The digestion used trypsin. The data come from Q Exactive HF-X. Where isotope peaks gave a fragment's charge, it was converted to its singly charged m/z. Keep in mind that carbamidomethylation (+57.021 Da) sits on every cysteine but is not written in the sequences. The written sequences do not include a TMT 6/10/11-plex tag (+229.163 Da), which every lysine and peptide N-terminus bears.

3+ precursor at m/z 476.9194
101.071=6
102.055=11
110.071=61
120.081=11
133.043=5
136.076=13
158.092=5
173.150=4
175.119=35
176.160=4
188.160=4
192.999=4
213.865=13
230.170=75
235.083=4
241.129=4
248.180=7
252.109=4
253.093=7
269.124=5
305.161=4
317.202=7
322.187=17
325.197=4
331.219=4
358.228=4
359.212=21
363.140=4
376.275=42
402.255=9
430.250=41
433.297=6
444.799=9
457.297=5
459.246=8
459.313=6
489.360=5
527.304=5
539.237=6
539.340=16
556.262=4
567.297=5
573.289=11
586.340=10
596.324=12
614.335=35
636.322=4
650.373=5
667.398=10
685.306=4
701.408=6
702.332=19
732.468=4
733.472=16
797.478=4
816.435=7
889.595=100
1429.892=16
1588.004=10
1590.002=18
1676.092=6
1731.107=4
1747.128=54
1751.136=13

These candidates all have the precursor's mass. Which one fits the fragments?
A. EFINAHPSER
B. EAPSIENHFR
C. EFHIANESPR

B: EAPSIENHFR. Matched b and y ions per candidate: 2 for A, 9 for B and 2 for C.

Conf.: confident, 99%
Fragment matches:
  175.12 y1
  322.19 y2
  459.25 y3
  573.29 y4
  702.33 y5
  359.21 b1
  430.25 b2
  527.30 b3
  614.34 b4
  158.09 y1-NH3
  305.16 y2-NH3
  556.26 y4-NH3
  685.31 y5-NH3
  596.32 b4-H2O
  331.22 a1
  402.26 a2
  586.34 a4
  102.06 immonium E
  110.07 immonium H
  120.08 immonium F
  230.17 whole tag